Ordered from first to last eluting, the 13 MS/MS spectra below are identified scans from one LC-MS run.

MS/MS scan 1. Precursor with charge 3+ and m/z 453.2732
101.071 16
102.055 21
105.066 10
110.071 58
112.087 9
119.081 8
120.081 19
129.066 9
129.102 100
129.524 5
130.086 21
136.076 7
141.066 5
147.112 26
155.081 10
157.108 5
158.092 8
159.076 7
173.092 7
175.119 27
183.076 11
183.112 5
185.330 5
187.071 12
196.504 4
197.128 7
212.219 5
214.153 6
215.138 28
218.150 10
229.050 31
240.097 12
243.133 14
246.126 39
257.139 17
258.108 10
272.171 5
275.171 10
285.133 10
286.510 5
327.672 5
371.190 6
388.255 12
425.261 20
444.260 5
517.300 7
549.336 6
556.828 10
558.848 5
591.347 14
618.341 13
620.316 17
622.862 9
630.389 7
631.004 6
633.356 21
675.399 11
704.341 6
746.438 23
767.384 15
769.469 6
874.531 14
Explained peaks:
147.112	y1 +K
218.150	y2 +A
275.171	y3 +G
388.255	y4 +L
517.300	y5 +E
618.341	y6 +T
746.438	y7 +K
874.531	y8 +K
622.862	y11(2+) +EQI
243.133	b2 +LE
371.190	b3 +Q
129.102	y1-H2O
130.086	y1-NH3
549.336	y10-H2O(2+)
215.138	a2
101.071	Q immonium
102.055	E immonium
Proposed sequence: LEQIKKTELGAK
ID confidence: 0.99
Precursor error: +0.1 ppm | Explained intensity: 39% | Precursor neutral mass: 1356.798 Da | Residues whose order the peaks leave open: none

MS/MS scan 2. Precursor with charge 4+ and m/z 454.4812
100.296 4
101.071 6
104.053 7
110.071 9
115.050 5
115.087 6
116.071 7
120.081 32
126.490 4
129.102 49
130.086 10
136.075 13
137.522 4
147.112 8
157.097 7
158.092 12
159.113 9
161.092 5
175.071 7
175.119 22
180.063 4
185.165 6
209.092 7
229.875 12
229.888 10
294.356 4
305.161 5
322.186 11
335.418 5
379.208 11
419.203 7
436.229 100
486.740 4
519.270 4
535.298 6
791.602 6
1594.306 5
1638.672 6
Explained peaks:
175.119	y1 +R
322.186	y2 +F
379.208	y3 +G
436.229	y4 +G
535.298	y5 +V
158.092	y1-NH3
305.161	y2-NH3
419.203	y4-NH3
115.050	int(GG)
129.102	int(VG-CO)
157.097	int(VG)
175.071	int(SS)
120.081	F immonium
136.075	Y immonium
Proposed sequence: NKDKYVGVSSDSVGGFR
ID confidence: 0.90
Precursor error: -0.1 ppm | Explained intensity: 65% | Precursor neutral mass: 1813.896 Da | Residues whose order the peaks leave open: N1-S12

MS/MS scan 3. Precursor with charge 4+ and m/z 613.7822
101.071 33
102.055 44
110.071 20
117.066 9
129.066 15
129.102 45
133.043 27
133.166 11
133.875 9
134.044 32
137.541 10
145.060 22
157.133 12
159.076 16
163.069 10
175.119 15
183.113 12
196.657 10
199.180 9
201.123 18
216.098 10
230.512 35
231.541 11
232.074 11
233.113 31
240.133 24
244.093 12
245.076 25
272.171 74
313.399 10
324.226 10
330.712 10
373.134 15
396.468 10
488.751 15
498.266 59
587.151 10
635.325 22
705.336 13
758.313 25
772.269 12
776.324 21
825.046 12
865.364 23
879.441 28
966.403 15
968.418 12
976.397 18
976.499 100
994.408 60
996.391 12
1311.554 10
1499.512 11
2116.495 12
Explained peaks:
175.119	y1 +R
272.171	y2 +P
498.266	y4 +PE
635.325	y5 +H
879.441	y7 +PF
976.499	y8 +P
488.751	y8(2+)
776.324	b7
240.133	b2-H2O
758.313	b7-H2O
102.055	a1
216.098	int(SGA)
244.093	int(GAD)
373.134	int(DEQ)
705.336	int(PPFHPE)
101.071	Q immonium
110.071	H immonium
133.043	C(cam) immonium
Proposed sequence: EKESAC[+57.0215]ALSGADEQPPFHPEPR
ID confidence: 0.90
Precursor error: -5.2 ppm | Explained intensity: 48% | Precursor neutral mass: 2451.100 Da | Residues whose order the peaks leave open: E1-A7, L8-Q14, P16-F17, P19-E20

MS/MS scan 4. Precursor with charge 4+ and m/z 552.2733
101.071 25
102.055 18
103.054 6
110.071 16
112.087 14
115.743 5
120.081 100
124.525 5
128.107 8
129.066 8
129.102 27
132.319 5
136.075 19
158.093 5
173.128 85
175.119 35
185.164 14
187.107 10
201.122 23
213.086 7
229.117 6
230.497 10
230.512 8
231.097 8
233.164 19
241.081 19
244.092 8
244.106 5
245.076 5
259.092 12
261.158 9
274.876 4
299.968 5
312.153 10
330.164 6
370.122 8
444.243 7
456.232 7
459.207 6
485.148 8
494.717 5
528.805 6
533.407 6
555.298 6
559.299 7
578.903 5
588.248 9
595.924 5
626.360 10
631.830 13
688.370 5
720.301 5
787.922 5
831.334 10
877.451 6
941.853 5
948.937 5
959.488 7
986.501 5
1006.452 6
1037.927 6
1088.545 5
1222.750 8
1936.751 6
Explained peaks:
175.119	y1 +R
444.243	y7(2+)
631.830	y10(2+) +FLD
688.370	y11(2+) +I
201.122	b2 +TV
330.164	b3 +E
459.207	b4 +E
588.248	b5 +E
831.334	b7 +DQ
158.093	y1-NH3
312.153	b3-H2O
173.128	a2
229.117	int(VE)
231.097	int(EE-CO)
233.164	int(IF-CO)
241.081	int(EE-H2O)
244.092	int(DQ)
245.076	int(ED)
259.092	int(EE)
261.158	int(IF)
101.071	Q immonium
102.055	E immonium
112.087	R-NH3 immonium
120.081	F immonium
Proposed sequence: TVEEEDQIFLDGQENKRR
ID confidence: 0.90
Precursor error: -0.9 ppm | Explained intensity: 60% | Precursor neutral mass: 2205.064 Da | Residues whose order the peaks leave open: T1-V2, D6-Q7, F9-D11, G12-R17

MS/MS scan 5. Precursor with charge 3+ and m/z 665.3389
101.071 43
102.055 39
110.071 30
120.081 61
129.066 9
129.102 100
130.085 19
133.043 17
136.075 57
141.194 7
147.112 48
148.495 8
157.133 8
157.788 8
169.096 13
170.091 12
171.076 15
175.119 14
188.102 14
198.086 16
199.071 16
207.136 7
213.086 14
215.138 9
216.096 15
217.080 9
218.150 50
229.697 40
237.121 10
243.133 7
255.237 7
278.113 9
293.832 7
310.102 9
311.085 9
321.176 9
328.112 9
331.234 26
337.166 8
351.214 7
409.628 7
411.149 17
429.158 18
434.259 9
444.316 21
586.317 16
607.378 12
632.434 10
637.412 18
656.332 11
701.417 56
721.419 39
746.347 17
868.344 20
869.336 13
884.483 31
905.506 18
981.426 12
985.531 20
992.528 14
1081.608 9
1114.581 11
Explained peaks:
147.112	y1 +K
321.176	y3 +SS
434.259	y4 +L
701.417	y7 +PAV
351.214	y7(2+)
905.506	y9 +GF
586.317	b6
746.347	b7 +C[+57.0215]
129.102	y1-H2O
130.085	y1-NH3
101.071	Q immonium
102.055	E immonium
120.081	F immonium
133.043	C(cam) immonium
Proposed sequence: KEGLSAC[+57.0215]QQSGFPAVLSSK
ID confidence: 0.90
Precursor error: +0.5 ppm | Explained intensity: 38% | Precursor neutral mass: 1992.995 Da | Residues whose order the peaks leave open: K1-A6, Q8-S10, G11-F12, P13-V15

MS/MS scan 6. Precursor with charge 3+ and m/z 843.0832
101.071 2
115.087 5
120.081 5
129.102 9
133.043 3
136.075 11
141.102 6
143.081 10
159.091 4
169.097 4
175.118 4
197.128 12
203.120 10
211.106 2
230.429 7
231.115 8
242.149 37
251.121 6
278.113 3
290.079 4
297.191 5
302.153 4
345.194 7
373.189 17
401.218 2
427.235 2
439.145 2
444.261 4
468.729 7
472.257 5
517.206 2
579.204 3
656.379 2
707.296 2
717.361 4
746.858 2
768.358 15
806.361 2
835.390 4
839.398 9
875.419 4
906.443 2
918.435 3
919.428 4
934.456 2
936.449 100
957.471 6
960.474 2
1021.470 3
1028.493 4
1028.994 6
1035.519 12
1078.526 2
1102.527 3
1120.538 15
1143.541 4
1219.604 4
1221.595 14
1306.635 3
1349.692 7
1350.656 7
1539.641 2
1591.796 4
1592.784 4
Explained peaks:
175.118	y1 +R
768.358	y8
839.398	y9 +A
936.449	y10 +P
468.729	y10(2+)
1035.519	y11 +V
1221.595	y12 +W
1349.692	y13 +K
1028.493	y19(2+)
1143.541	y21(2+) +MV
143.081	b2 +AA
242.149	b3 +V
373.189	b4 +M
472.257	b5 +V
1306.635	b12
746.858	b13(2+) +W
1591.796	b14 +V
918.435	y10-H2O
919.428	y10-NH3
1219.604	y23-H2O(2+)
115.087	a2
345.194	a4
444.261	a5
141.102	int(PA-CO)
169.097	int(PA)
197.128	int(VP)
203.120	int(VM-CO)
231.115	int(VM)
302.153	int(AVM)
401.218	int(AVMV)
120.081	F immonium
136.075	Y immonium
159.091	W immonium
1028.994	y19(2+)+i
Proposed sequence: AAVMVYDDANKKWVPAGGSTGFSR
ID confidence: 0.90
Precursor error: -1.9 ppm | Explained intensity: 75% | Precursor neutral mass: 2526.228 Da | Residues whose order the peaks leave open: Y6-K11, G17-S23

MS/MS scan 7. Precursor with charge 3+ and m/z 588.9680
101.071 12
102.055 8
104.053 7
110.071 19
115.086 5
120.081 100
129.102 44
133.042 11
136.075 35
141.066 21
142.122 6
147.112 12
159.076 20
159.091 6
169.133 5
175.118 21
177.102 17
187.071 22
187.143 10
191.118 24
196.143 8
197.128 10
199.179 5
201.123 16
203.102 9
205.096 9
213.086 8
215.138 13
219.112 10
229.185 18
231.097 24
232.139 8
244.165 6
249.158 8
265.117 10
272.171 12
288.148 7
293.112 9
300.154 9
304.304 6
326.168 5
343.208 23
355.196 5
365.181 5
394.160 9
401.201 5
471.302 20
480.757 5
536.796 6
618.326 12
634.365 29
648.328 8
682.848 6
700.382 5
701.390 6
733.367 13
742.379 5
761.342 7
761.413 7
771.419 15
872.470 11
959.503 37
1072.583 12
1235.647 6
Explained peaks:
175.118	y1 +R
272.171	y2 +P
343.208	y3 +A
471.302	y4 +K
634.365	y5 +Y
771.419	y6 +H
872.470	y7 +T
959.503	y8 +S
1072.583	y9 +L
536.796	y9(2+)
1235.647	y10 +Y
618.326	y10(2+)
682.848	y11(2+) +E
733.367	y12(2+) +T
187.071	b2 +AD
300.154	b3 +L
401.201	b4 +T
159.076	a2
394.160	int(TEY)
102.055	E immonium
110.071	H immonium
136.075	Y immonium
Proposed sequence: ADLTEYLSTHYKAPR
ID confidence: 0.99
Precursor error: -1.2 ppm | Explained intensity: 40% | Precursor neutral mass: 1763.882 Da | Residues whose order the peaks leave open: A1-D2

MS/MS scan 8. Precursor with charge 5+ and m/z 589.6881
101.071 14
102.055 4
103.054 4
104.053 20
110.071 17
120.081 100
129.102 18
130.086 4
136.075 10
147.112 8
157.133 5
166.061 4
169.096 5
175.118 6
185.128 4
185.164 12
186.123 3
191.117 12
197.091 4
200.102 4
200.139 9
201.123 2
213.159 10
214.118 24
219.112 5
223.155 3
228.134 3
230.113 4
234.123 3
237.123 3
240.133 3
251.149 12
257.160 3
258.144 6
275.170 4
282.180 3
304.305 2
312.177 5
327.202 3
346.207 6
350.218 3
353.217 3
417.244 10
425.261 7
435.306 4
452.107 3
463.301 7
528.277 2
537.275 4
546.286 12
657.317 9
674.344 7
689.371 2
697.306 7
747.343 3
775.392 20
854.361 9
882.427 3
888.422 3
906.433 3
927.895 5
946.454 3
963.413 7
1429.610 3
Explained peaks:
147.112	y1 +K
275.170	y2 +Q
346.207	y3 +A
417.244	y4 +A
546.286	y5 +E
674.344	y6 +Q
775.392	y7 +T
906.433	y8 +M
213.159	b2 +IV
463.301	b4 +LH
882.427	b16(2+)
946.454	b17(2+) +Q
129.102	y1-H2O
130.086	y1-NH3
257.160	y2-H2O
258.144	y2-NH3
528.277	y5-H2O
657.317	y6-NH3
888.422	y8-H2O
185.164	a2
435.306	a4
186.123	int(KG)
191.117	int(AF-CO)
200.102	int(AQ)
219.112	int(AF)
223.155	int(LH-CO)
230.113	int(TQ)
251.149	int(LH)
350.218	int(VLH)
101.071	Q immonium
102.055	E immonium
104.053	M immonium
110.071	H immonium
120.081	F immonium
Proposed sequence: IVLHPDTEHSKGC[+57.0215]AFAQFMTQEAAQK
ID confidence: 0.90
Precursor error: +1.1 ppm | Explained intensity: 70% | Precursor neutral mass: 2943.404 Da | Residues whose order the peaks leave open: I1-V2, L3-H4, P5-A16

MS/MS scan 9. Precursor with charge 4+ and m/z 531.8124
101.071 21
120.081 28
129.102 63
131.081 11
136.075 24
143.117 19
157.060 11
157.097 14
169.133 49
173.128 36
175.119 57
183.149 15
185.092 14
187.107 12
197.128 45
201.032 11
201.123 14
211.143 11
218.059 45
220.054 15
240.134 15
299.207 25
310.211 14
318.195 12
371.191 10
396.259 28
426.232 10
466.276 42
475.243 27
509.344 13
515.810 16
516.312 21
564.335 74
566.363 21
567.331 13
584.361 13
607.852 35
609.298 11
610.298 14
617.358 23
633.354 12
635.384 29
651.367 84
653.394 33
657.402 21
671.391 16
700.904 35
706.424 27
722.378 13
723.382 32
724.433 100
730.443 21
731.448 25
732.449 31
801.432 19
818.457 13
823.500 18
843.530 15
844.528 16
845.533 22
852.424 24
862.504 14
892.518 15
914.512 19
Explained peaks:
175.119	y1 +R
584.361	y5
671.391	y6 +S
818.457	y7 +F
466.276	y8(2+) +L
515.810	y9(2+) +V
564.335	y10(2+) +P
607.852	y11(2+) +S
651.367	y12(2+) +S
700.904	y13(2+) +V
299.207	b3 +KGL
396.259	b4 +P
509.344	b5 +L
566.363	b6 +G
653.394	b7 +S
724.433	b8 +A
823.500	b9 +V
567.331	y5-NH3
801.432	y7-NH3
914.512	y8-NH3
635.384	b7-H2O
318.195	b7-H2O(2+)
706.424	b8-H2O
892.518	b10-H2O
129.102	int(VG-CO)
157.097	int(VG)
169.133	int(PV-CO)
183.149	int(LP-CO)
185.092	int(SP)
187.107	int(VS)
197.128	int(PV)
211.143	int(LP)
310.211	int(PVL)
371.191	int(VSSP)
426.232	int(PLGSA)
120.081	F immonium
516.312	y9(2+)+i
Proposed sequence: KGLPLGSAVSSPVLFSPVGRR
ID confidence: 0.99
Precursor error: -0.5 ppm | Explained intensity: 66% | Precursor neutral mass: 2123.220 Da | Residues whose order the peaks leave open: K1-L3, P17-R20

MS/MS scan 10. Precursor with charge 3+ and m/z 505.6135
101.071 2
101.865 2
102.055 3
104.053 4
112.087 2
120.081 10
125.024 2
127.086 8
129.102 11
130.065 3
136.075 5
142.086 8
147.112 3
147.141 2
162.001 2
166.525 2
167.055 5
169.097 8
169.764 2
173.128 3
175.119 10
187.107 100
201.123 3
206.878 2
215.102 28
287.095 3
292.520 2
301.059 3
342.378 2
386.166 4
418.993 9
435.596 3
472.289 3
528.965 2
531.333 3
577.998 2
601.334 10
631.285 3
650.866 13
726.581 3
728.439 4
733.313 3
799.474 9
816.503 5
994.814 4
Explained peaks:
175.119	y1 +R
531.333	y4 +LSR
816.503	y7 +ATI
601.334	y11(2+)
650.866	y12(2+) +V
215.102	b2 +DV
728.439	y6-NH3
799.474	y7-NH3
187.107	a2
173.128	int(LS-CO)
201.123	int(LS)
386.166	int(VGND)
112.087	R-NH3 immonium
Proposed sequence: DVVGNDVATILSRR
ID confidence: 0.90
Precursor error: -1.7 ppm | Explained intensity: 60% | Precursor neutral mass: 1513.819 Da | Residues whose order the peaks leave open: D1-V2, G4-V7, A8-I10, L11-R13

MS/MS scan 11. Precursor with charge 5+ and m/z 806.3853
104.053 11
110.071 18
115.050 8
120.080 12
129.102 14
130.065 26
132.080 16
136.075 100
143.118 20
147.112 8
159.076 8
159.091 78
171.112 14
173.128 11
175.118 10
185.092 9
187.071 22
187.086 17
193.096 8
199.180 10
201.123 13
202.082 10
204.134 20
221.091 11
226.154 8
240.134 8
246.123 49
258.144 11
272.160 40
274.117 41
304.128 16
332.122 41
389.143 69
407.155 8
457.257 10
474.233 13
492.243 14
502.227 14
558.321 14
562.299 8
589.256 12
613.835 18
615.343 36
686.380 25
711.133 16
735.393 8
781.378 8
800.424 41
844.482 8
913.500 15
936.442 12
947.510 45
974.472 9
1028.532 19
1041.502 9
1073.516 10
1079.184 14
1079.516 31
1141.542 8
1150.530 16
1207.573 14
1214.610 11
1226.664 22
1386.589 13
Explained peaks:
147.112	y1 +K
204.134	y2 +G
558.321	y5 +PKE
615.343	y6 +G
686.380	y7 +A
800.424	y8 +N
913.500	y9 +I
457.257	y9(2+)
1028.532	y10 +D
1214.610	y11 +W
1150.530	y21(2+)
936.442	y26(3+)
1079.184	y30(3+)
187.071	b2 +EG
407.155	b4 +YG
129.102	y1-H2O
332.122	b3-H2O
389.143	b4-H2O
502.227	b5-H2O
589.256	b6-H2O
159.076	a2
143.118	int(GL-CO)
171.112	int(GL)
173.128	int(LS-CO)
193.096	int(GY-CO)
201.123	int(LS)
202.082	int(NS)
221.091	int(GY)
226.154	int(PK)
240.134	int(KE-H2O)
246.123	int(SW-CO)
258.144	int(KE)
272.160	int(LSA)
274.117	int(SW)
474.233	int(TVC[+57.0215]L)
110.071	H immonium
136.075	Y immonium
159.091	W immonium
1079.516	y30(3+)+i
Proposed sequence: EGYGLSWNSNLSGHLLSASDDHTVC[+57.0215]LWDINAGPKEGK
ID confidence: 0.90
Precursor error: +2.3 ppm | Explained intensity: 73% | Precursor neutral mass: 4026.890 Da | Residues whose order the peaks leave open: E1-G2, Y3-G4, L5-W7, N8-L11, S12-L16, S17-L26, P33-E35

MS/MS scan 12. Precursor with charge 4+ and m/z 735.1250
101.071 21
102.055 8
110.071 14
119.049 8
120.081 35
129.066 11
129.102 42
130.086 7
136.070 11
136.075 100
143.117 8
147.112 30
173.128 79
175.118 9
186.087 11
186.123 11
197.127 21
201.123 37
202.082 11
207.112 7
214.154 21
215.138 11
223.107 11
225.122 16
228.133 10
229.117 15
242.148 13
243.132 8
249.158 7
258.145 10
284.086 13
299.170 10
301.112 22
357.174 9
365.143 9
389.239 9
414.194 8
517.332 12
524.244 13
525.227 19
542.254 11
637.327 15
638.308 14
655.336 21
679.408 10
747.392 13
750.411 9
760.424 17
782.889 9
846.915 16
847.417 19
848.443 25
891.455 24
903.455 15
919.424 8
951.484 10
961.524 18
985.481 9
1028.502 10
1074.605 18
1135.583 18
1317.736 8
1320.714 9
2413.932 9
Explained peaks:
147.112	y1 +K
389.239	y3 +LE
517.332	y4 +K
760.424	y6 +QD
891.455	y7 +M
1135.583	y9 +MI
846.915	y14(2+)
903.455	y15(2+) +I
1028.502	y17(2+) +SY
242.148	b2 +QL
299.170	b3 +G
542.254	b5 +QD
655.336	b6 +L
129.102	y1-H2O
130.086	y1-NH3
258.145	y2-H2O
225.122	b2-NH3
524.244	b5-H2O
525.227	b5-NH3
637.327	b6-H2O
638.308	b6-NH3
750.411	b7-H2O
951.484	b9-H2O
101.071	a1
214.154	a2
186.087	int(GQ)
186.123	int(GK)
201.123	int(DL-CO)
202.082	int(NS)
215.138	int(IE-CO)
228.133	int(LN)
229.117	int(DL)
243.132	int(IE)
301.112	int(GQD)
357.174	int(QDL)
365.143	int(NSY)
414.194	int(LGQD)
102.055	E immonium
136.075	Y immonium
847.417	y14(2+)+i
Proposed sequence: QLGQDLLNSYIENEGKMIMQDKLEK
ID confidence: 0.99
Precursor error: +2.9 ppm | Explained intensity: 65% | Precursor neutral mass: 2936.471 Da | Residues whose order the peaks leave open: Q1-L2, Q4-D5, L7-N8, S9-Y10, E12-K16, M17-I18, Q20-D21, L23-E24

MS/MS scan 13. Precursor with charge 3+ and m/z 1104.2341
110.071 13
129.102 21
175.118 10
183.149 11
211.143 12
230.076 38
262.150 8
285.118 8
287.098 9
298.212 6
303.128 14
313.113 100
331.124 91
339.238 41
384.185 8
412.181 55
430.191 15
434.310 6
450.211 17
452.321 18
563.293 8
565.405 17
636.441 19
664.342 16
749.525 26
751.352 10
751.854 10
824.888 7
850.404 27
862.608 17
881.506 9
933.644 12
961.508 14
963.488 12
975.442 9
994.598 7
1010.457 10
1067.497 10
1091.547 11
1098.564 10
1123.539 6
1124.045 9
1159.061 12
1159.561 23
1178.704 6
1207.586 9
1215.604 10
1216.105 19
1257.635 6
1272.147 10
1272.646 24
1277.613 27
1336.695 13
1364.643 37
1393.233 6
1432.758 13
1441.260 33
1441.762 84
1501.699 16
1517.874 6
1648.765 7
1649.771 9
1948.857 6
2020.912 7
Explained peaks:
175.118	y1 +R
262.150	y2 +S
450.211	y4 +GM
563.293	y5 +L
664.342	y6 +T
850.404	y8 +GE
963.488	y9 +L
1091.547	y10 +Q
1277.613	y12 +GE
1364.643	y13 +S
1501.699	y14 +H
751.352	y14(2+)
1648.765	y15 +F
824.888	y15(2+)
1948.857	y18 +NGE
1010.457	y19(2+) +A
1123.539	y21(2+) +LL
1159.061	y22(2+) +A
1215.604	y23(2+) +I
1272.147	y24(2+) +L
1441.260	y27(2+) +PLK
230.076	b2 +DN
331.124	b3 +T
430.191	b4 +V
881.506	b8
994.598	b9 +I
1178.704	b11 +AL
1432.758	y27-NH3(2+)
313.113	b3-H2O
412.181	b4-H2O
303.128	a3
1098.564	precursor-NH3(3+)
183.149	int(PL-CO)
211.143	int(PL)
298.212	int(LIA)
339.238	int(PLK)
452.321	int(PLKL)
565.405	int(PLKLI)
636.441	int(PLKLIA)
110.071	H immonium
751.854	y14(2+)+i
1124.045	y21(2+)+i
1159.561	y22(2+)+i
1216.105	y23(2+)+i
1272.646	y24(2+)+i
1441.762	y27(2+)+i
1649.771	y15+i
Proposed sequence: DNTVPLKLIALLANGEFHSGEQLGETLGMSR
ID confidence: 0.90
Precursor error: -6.7 ppm | Explained intensity: 84% | Precursor neutral mass: 3309.680 Da | Residues whose order the peaks leave open: D1-N2, P5-K7, N14-E16, G20-E21, G24-E25, G28-M29

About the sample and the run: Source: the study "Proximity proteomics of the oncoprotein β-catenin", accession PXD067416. In terms of species, the sample is from Homo sapiens. Experimental condition: strain: HEK293T; material: cells, streptavidin pull-down of biotinylated proteins; treatment: biotin; dose: 500 µM biotin; time: 3 h biotin labelling; medium: DMEM with 10% fetal bovine serum. Enzyme used for proteolysis: trypsin. These are HCD spectra acquired on LTQ Orbitrap Velos.